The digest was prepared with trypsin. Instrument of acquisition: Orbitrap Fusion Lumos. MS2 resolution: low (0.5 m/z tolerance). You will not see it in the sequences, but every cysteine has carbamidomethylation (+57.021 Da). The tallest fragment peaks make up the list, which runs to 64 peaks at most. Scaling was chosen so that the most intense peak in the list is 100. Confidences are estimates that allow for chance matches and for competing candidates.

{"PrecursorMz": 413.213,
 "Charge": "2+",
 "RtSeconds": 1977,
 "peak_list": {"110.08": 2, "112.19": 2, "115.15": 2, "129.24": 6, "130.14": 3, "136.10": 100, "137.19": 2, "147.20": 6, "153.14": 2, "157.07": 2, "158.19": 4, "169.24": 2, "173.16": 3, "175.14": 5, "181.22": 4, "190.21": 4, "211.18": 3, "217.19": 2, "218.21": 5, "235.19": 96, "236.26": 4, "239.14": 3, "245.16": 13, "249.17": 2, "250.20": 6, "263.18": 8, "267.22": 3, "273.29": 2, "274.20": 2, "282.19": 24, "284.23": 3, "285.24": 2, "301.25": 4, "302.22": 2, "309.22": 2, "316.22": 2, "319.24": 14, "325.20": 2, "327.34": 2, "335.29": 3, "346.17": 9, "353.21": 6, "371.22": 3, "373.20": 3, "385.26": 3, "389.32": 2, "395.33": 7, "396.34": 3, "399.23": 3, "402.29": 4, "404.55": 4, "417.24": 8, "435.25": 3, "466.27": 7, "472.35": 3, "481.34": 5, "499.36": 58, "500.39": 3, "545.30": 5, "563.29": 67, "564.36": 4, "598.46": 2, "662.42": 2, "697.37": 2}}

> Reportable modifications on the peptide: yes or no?
Yes. The peptide carries the following: oxidation on M4.

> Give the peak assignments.
  235.19 a2
  563.29 y5
  282.19 y5++
  319.24 y3
  245.16 b2-H2O
  263.18 b2
  466.27 y4
  147.20 y1
  545.30 y5-H2O
  218.21 y2
  564.36 y5 isotope
  301.25 y3-H2O

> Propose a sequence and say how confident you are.
YVPM(ox)TAK (0.99)